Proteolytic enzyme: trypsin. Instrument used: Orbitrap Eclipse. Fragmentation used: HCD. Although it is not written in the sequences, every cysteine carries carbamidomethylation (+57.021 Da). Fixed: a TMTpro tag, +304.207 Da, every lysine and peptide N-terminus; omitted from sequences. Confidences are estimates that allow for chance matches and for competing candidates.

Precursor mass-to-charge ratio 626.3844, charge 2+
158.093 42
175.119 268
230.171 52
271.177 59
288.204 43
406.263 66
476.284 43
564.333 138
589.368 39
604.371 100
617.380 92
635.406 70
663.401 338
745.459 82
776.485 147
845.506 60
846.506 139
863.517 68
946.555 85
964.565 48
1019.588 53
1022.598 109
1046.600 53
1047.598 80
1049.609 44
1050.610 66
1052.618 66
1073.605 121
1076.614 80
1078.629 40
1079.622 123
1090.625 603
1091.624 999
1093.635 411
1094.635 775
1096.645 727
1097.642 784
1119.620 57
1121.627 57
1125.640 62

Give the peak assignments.
mz,ion
175.119,y1 +R
288.204,y2 +L
476.284,y4 +ST
589.368,y5 +L
745.459,y7 +GV
846.506,y8 +T
406.263,b1 +T
564.333,b3 +TG
663.401,b4 +V
776.485,b5 +L
863.517,b6 +S
964.565,b7 +T
158.093,y1-NH3
271.177,y2-NH3
845.506,b6-H2O
946.555,b7-H2O
635.406,a4
617.380,precursor-H2O++

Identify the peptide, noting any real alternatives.
TTGVLSTLR
Assignment confidence: very high
Lower-ranked matches: none in contention